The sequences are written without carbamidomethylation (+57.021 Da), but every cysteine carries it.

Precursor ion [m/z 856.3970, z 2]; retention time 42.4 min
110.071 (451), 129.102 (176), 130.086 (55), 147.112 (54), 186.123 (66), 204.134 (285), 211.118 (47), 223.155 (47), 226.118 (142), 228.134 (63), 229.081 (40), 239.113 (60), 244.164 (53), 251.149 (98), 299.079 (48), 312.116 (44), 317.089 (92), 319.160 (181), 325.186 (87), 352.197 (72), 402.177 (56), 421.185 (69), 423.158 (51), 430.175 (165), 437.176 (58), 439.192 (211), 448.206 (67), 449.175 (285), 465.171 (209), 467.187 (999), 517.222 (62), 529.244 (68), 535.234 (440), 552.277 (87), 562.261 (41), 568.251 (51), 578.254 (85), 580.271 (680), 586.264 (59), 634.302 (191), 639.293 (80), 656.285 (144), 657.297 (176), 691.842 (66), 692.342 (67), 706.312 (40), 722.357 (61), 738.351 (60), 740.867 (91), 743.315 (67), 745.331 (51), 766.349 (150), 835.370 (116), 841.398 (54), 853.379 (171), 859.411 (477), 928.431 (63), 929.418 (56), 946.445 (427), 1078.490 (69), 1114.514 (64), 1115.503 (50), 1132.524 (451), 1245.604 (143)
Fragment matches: y1 +K (147.112) | y2 +G (204.134) | y3 +D (319.160) | y4 +E (448.206) | y5 +S (535.234) | y6 +V (634.302) | y8 +PQ (859.411) | y9 +S (946.445) | y10 +W (1132.524) | y11 +L (1245.604) | y12^2 +H (691.842) | b2 +[+42.0106]-GE (229.081) | b4 +TH (467.187) | b5 +L (580.271) | b6 +W (766.349) | b7 +S (853.379) | b9 +PQ (1078.490) | y1-18 (129.102) | y1-17 (130.086) | y2-18 (186.123) | y5-18 (517.222) | y7-17 (745.331) | y8-18 (841.398) | y9-18 (928.431) | y9-17 (929.418) | y10-18 (1114.514) | y10-17 (1115.503) | b3-18 (312.116) | b4-18 (449.175) | b5-18 (562.261) | b7-18 (835.370) | a4 (439.192) | a5 (552.277) | a6 (738.351) | int TH-28 (211.118) | int HL-28 (223.155) | int PQ (226.118) | int QV (228.134) | int TH (239.113) | int HL (251.149) | int PQV (325.186) | int THL (352.197) | int PQVSED (656.285) | imm. H (110.071) | y12^2 iso1 (692.342)
Matches: {"[+42.0106]-GETHLWSPQVSEDGK": "very high"}
Mods: acetylation on the N-terminus
Formula: C74H110N20O27
Monoisotopic mass: 1710.7849 Da
Error: -3.2 ppm
Cleavages seen: 12 of 14
From protein: PDZ and LIM domain protein 3 (PDLIM3, Q53GG5)
Protein positions: 83-97
Precursor neutral mass: 1710.779 Da
Residues whose order the peaks leave open: G1-E2, P8-Q9

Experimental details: The origin of the sample is Homo sapiens. The digestion used trypsin. Fragmentation = HCD.